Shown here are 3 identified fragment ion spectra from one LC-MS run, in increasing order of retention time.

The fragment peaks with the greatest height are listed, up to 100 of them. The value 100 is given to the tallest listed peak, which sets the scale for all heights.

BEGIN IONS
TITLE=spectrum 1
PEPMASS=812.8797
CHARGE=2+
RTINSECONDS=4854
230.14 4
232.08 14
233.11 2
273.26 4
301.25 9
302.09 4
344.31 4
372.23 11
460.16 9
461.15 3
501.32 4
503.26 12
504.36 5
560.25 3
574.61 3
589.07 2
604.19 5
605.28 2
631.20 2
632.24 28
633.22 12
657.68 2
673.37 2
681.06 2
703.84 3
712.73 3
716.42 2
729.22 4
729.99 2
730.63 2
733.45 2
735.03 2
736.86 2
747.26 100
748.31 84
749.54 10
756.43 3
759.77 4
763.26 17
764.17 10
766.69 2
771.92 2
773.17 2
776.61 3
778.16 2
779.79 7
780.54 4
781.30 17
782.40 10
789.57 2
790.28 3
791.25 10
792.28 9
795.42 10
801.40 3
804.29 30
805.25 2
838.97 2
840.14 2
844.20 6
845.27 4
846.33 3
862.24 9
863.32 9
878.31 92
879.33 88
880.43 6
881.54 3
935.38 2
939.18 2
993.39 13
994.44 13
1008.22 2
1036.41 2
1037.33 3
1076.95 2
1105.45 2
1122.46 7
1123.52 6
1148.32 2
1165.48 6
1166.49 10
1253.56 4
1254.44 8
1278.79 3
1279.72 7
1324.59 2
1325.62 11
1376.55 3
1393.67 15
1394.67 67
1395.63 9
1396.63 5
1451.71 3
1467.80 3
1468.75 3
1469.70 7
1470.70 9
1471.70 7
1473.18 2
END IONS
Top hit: (tmt)-AAMEMN(deam)GTEIDGR (99%)
Interpreted peaks: 747.26 -> y7, 878.31 -> b6, 632.24 -> b4, 763.26 -> b5, 1393.67 -> b11, 232.08 -> y2, 993.39 -> y9, 633.22 -> b4 isotope, 503.26 -> b3, 372.23 -> b2, 764.17 -> b5 isotope, 862.24 -> y8, 460.16 -> y4, 301.25 -> b1, 1122.46 -> y10, 1123.52 -> y10 isotope, 1165.48 -> b9, 604.19 -> a4, 504.36 -> b3 isotope, 1253.56 -> y11, 273.26 -> a1, 729.22 -> y7-H2O, 344.31 -> a2, 461.15 -> y4 isotope, 1376.55 -> b11-NH3, 1036.41 -> b8, 1324.59 -> y12, 935.38 -> b7, 1148.32 -> b9-NH3

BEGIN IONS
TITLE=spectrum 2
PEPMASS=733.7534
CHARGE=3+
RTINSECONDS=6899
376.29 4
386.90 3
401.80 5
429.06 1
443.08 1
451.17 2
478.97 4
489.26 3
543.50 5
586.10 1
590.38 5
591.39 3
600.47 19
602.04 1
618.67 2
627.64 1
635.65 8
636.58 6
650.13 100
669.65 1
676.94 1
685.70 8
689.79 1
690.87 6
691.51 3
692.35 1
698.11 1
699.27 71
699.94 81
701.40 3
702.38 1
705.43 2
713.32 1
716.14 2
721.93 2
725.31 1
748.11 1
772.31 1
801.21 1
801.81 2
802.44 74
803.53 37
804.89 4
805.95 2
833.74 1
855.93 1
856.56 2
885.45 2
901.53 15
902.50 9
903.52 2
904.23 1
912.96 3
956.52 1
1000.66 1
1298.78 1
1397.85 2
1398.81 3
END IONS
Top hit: (tmt)-EYLHLAENVVPN(deam)TLK(tmt) (90%)
Interpreted peaks: 650.13 -> b9++, 802.44 -> y5, 699.27 -> b10++, 803.53 -> y5 isotope, 600.47 -> b8++, 901.53 -> y6, 902.50 -> y6 isotope, 543.50 -> b7++, 401.80 -> y5++, 590.38 -> y3, 376.29 -> y1, 478.97 -> b6++, 386.90 -> b4++, 489.26 -> y2, 705.43 -> y4

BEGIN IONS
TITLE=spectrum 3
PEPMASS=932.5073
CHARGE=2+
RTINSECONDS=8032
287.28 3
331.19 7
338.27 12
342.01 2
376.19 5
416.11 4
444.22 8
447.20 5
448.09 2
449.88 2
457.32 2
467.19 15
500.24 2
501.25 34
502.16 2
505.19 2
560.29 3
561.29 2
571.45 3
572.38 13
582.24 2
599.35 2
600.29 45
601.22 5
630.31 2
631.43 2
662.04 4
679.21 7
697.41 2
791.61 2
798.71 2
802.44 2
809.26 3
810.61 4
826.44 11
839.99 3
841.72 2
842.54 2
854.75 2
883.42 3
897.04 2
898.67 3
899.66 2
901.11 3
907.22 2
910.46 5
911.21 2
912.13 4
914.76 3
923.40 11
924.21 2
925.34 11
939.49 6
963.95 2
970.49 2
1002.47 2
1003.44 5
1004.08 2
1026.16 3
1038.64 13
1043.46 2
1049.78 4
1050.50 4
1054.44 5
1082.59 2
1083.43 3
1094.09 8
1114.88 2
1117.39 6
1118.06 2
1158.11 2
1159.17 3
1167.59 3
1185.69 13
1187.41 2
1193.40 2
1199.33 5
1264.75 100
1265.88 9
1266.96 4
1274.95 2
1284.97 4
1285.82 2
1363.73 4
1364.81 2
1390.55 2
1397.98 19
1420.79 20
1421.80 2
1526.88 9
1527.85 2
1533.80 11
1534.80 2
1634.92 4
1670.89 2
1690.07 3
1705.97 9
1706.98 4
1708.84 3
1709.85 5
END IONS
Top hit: (tmt)-TIGVPLEVFPN(deam)EYR (99%)
Interpreted peaks: 1264.75 -> y10, 600.29 -> b4, 501.25 -> b3, 1420.79 -> y12, 1397.98 -> b11, 467.19 -> y3, 1038.64 -> b8, 1185.69 -> b9, 572.38 -> a4, 338.27 -> y2, 1533.80 -> y13, 925.34 -> y7, 826.44 -> y6, 923.40 -> prec-H2O++, 1265.88 -> y10 isotope, 1526.88 -> b12, 444.22 -> b2, 331.19 -> b1, 679.21 -> y5, 939.49 -> b7, 601.22 -> b4 isotope, 1054.44 -> y8, 810.61 -> b6, 1363.73 -> y11, 809.26 -> y6-NH3, 1690.07 -> b13, 1421.80 -> y12 isotope, 1534.80 -> y13 isotope, 1364.81 -> y11 isotope, 1527.85 -> b12 isotope, 502.16 -> b3 isotope

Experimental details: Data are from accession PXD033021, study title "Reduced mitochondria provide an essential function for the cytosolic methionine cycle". The sample originates from Paratrimastix pyriformis. Sample details: material: cells; tmt channels: differential centrifugation subcellular fractions (LOPIT). Enzymatic digestion was performed using trypsin. These are CID spectra acquired on Orbitrap Fusion. Fragment tolerance: 0.5 m/z.